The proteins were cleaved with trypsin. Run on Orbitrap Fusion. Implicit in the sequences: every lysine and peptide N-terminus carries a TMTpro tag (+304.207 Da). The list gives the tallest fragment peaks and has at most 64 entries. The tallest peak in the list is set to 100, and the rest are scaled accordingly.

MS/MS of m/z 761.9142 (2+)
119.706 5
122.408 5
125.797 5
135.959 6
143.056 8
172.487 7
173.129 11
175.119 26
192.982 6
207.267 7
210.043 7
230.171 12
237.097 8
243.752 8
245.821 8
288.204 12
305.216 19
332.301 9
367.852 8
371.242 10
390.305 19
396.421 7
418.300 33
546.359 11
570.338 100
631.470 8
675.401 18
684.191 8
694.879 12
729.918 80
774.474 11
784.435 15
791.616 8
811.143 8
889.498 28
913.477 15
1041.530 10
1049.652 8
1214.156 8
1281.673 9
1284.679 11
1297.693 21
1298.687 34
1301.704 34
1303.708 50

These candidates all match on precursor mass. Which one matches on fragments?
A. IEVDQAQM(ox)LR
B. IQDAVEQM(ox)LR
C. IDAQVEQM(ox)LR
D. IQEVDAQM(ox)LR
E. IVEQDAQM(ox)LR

D, that is, IQEVDAQM(ox)LR. Matched b and y ions: 4 for A, 4 for B, 3 for C, 7 for D and 5 for E.

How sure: 99%
Matched peaks: 570.338 y5-CH4SO, 729.918 precursor-CH4SO++, 418.300 b1, 889.498 b5, 175.119 y1, 305.216 intact tag, 390.305 a1, 675.401 b3, 784.435 y7-CH4SO, 913.477 y8-CH4SO, 288.204 y2, 546.359 b2, 774.474 b4, 1041.530 y9-CH4SO, 371.242 y3-CH4SO